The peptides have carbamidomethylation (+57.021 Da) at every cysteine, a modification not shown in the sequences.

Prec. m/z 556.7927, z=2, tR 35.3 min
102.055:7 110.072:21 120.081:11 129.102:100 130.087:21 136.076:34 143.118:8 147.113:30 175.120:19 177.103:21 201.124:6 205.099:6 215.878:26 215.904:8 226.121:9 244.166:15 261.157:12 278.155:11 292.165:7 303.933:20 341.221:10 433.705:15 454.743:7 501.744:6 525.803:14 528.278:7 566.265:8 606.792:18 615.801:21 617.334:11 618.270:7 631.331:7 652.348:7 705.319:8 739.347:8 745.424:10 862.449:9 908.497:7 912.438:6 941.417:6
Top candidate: GFYKQDINK (0.99)
Modifications: none
Elemental formula: C51H77N13O15
Precursor error: +4.2 ppm
Explained intensity: 49%
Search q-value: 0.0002
Protein: Mitogen-activated protein kinase 13 (Mapk13, Q9Z1B7)
Residues: 8-16
Protein's organism: Mus musculus
Measured neutral mass: 1111.571 Da
Assigned peaks:
mz,ion
147.11,y1
261.16,y2
617.33,y5
745.42,y6
908.50,y7
454.74,y7^2
528.28,y8^2
205.10,b2
739.35,b6
129.10,y1-H2O
130.09,y1-NH3
177.10,a2
120.08,immonium F
136.08,immonium Y

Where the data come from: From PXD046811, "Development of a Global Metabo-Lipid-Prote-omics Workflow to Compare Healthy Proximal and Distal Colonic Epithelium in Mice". Sample organism: Mus musculus. The sample: genotype: wild type; health: healthy. The proteins had been digested by trypsin. Fragmentation by HCD; spectra measured on Q Exactive HF-X.